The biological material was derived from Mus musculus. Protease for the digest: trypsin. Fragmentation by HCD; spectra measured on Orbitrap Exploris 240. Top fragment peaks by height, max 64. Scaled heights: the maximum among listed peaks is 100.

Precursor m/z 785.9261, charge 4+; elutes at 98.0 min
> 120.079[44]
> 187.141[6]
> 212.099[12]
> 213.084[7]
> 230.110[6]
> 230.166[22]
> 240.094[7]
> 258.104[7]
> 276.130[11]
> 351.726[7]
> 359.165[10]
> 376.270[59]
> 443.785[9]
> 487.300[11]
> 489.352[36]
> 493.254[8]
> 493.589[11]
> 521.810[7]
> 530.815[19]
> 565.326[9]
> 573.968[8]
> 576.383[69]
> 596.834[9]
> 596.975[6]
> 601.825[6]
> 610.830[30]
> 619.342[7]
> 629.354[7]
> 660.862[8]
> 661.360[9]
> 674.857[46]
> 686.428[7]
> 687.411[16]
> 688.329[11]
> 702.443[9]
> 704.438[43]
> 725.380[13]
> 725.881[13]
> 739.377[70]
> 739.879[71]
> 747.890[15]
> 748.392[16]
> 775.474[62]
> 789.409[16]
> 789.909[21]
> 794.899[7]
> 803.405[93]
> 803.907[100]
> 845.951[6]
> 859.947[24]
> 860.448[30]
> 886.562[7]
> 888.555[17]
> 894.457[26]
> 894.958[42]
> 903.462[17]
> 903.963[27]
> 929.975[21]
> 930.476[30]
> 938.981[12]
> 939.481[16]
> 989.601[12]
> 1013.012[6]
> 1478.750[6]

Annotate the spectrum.
803.91 → b10++ isotope
803.41 → b10++
739.88 → b9++ isotope
739.38 → b9++
576.38 → y3+
775.47 → y5+
376.27 → y1+
674.86 → b8++
120.08 → imm(F)
704.44 → y4+
894.96 → b12-H2O++ isotope
489.35 → y2+
860.45 → b11++ isotope
610.83 → b7++
930.48 → b13-H2O++ isotope
903.96 → b12++ isotope
894.46 → b12-H2O++
859.95 → b11++
230.17 → tag ion
929.98 → b13-H2O++
530.82 → b6++
903.46 → b12++
888.56 → y6+
939.48 → b13++ isotope
687.41 → y4-NH3+
212.10 → int QT-H2O
989.60 → y7+
938.98 → b13++
276.13 → int FQ
487.30 → b5++
443.79 → b4++
702.44 → b2+
351.73 → b2++
886.56 → b4+
521.81 → b6-H2O++
794.90 → b10-NH3++
240.09 → int QE-H2O
258.10 → int QE
686.43 → y4-H2O+
230.11 → int QT
601.83 → b7-H2O++

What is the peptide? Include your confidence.
(+229.16)-K(+229.16)DALSSC(+57.02)QEQLSAFQTLAQSLK(+229.16) 99%

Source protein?
Dystonin (Dst, Q91ZU6), residues 4295 to 4316.

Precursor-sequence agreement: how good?
The m/z should be 785.9362 in theory, so the error is -12.8 ppm.

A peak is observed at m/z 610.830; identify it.
m/z 610.830 = b7++; the first 7 residues (KDALSSC), charge 2+.

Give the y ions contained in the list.
y1, y2, y3, y4, y5, y6 and y7.